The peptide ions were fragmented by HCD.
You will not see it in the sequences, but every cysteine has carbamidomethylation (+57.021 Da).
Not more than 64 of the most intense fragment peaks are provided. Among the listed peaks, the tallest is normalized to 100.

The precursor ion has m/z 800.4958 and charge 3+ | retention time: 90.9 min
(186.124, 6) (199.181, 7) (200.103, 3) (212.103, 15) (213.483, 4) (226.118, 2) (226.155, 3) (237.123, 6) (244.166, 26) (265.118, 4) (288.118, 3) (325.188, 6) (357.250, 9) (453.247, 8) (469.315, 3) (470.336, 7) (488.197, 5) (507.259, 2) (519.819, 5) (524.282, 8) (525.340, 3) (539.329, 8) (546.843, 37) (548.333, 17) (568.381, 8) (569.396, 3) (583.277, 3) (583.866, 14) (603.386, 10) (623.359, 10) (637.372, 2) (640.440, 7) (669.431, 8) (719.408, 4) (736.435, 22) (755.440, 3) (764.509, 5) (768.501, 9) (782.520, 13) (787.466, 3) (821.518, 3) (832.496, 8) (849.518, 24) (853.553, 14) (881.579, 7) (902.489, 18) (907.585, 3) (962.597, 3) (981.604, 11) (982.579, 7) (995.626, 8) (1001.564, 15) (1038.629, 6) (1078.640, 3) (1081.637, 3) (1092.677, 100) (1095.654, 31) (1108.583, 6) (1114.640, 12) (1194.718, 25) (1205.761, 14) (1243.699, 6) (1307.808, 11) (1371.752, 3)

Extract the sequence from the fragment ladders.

Precursor (3+) at m/z 800.4958: neutral mass 2398.466 Da.

Here is the y series, read from the C-terminus and starting from water plus a proton (19.018):
y2 244.166: +225.148 = possibly K + P (order not shown)
y3 357.250: +113.084 = L/I
y4 470.336: +113.086 = L/I
y5 569.396: +99.060 = V
y6 640.440: +71.044 = A
y7 768.501: +128.061 = Q
y8 881.579: +113.078 = L/I
y9 995.626: +114.047 = N
y10 1092.677: +97.051 = P
y11 1205.761: +113.084 = L/I
Going from the last y ion to the whole peptide (MH+): 1193.71 = a gap of unknown composition

b series, reading in from the N-terminus, initial value a proton (1.007):
b? 469.315: +468.308 = a gap of unknown composition
b? 568.381: +99.066 = V
b? 669.431: +101.050 = T
b? 782.520: +113.089 = L/I
b? 853.553: +71.033 = A
b? 981.604: +128.051 = Q
b? 1038.629: +57.025 = G
b? 1095.654: +57.025 = G
b? 1194.718: +99.064 = V
b? 1307.808: +113.090 = L/I

So far the sequence reads <gap 468.308>VTLAQGGVLPNLQAVLL<gap 225.148>, with masses in place of the unread parts. L is written for L/I.

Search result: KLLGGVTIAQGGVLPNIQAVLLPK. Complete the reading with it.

468.308: KLLGG, 468.306 by calculation
225.148: PK, 225.148 by calculation
The whole peptide comes to 2398.468 Da, against 2398.466 measured.

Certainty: 99%
Marked peaks: 244.17 (y2); 357.25 (y3); 470.34 (y4); 569.40 (y5); 640.44 (y6); 768.50 (y7); 881.58 (y8); 995.63 (y9); 1092.68 (y10); 546.84 (y10^2); 1205.76 (y11); 603.39 (y11^2); 469.32 (b5); 568.38 (b6); 669.43 (b7); 782.52 (b8); 853.55 (b9); 981.60 (b10); 1038.63 (b11); 519.82 (b11^2); 1095.65 (b12); 548.33 (b12^2); 1194.72 (b13); 1307.81 (b14); 226.16 (b5-H2O^2); 764.51 (b8-H2O); 539.33 (b12-H2O^2); 200.10 (int AQ); 212.10 (int PN); 325.19 (int LPN); 453.25 (int PNIQ); 524.28 (int PNIQA)